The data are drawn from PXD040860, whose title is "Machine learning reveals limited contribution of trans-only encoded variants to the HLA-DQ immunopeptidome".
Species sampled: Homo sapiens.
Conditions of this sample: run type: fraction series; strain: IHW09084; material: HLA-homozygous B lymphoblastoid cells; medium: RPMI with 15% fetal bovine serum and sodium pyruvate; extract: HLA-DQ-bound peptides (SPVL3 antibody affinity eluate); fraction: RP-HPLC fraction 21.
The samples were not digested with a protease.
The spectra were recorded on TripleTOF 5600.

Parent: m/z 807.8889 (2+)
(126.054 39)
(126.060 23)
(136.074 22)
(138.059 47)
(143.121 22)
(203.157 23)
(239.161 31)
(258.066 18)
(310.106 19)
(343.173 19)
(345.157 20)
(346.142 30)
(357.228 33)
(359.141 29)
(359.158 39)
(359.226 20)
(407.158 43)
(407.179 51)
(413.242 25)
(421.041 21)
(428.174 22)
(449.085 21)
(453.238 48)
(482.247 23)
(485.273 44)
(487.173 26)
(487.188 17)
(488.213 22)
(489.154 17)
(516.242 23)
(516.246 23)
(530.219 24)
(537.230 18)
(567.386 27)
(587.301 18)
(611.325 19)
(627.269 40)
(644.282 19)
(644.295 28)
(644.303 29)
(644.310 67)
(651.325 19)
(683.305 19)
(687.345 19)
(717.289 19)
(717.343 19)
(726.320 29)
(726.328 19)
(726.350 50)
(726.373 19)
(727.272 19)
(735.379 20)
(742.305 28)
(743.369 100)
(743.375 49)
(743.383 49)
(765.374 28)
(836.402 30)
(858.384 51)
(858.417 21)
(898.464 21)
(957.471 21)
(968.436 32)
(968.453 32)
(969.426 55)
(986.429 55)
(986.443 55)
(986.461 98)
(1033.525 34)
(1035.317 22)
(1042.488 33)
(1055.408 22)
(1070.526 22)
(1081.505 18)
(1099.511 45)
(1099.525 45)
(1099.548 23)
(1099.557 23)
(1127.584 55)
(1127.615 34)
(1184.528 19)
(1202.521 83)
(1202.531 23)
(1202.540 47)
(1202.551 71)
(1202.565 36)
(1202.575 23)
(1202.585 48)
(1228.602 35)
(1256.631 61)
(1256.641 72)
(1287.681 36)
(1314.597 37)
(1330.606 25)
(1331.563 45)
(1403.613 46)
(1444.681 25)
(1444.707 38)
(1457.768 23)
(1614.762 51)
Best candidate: AVLECLQDVREPEN - very strong, 99%
Elemental formula: C67H111N19O25S
Monoisotopic mass: 1613.7719 Da
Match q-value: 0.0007
Protein: Golgi apparatus protein 1 (GLG1, Q92896)
Protein positions: 136-149
Observed mass: 1613.763 Da
Peak labels:
y6: 743.369
y8: 986.461
y10: 1202.551
b11: 1256.631
b10: 1127.584
y8-NH3: 969.426
y7: 858.384
y6-NH3: 726.350
y5-NH3: 627.269
y3: 359.158
y8-H2O: 968.436
internal LEC: 346.142
y5: 644.303
y12: 1444.681
b4: 413.242
b5: 516.246
y9: 1099.548
y10-H2O: 1184.528
b6-H2O: 611.325